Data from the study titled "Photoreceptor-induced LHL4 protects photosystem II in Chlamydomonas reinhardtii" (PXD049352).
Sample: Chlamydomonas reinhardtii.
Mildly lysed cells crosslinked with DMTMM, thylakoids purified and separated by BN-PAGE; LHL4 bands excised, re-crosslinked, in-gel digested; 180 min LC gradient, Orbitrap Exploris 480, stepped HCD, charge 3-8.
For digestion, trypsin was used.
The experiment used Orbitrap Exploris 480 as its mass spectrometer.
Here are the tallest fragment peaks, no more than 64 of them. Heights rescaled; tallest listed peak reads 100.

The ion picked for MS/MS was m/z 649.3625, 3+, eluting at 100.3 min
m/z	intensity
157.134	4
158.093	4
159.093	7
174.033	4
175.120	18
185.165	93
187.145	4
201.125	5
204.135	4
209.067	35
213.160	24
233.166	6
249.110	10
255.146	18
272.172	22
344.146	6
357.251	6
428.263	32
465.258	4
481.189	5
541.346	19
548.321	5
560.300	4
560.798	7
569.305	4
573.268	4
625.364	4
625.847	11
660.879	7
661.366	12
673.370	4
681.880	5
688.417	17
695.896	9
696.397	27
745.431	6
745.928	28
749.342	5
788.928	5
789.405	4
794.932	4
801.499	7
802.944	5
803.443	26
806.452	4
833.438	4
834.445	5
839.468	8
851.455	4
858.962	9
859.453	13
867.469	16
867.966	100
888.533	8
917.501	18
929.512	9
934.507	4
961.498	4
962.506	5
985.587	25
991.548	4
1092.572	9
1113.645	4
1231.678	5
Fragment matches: nothing assigned
Peptide call: unknown
Precursor neutral mass: 1945.066 Da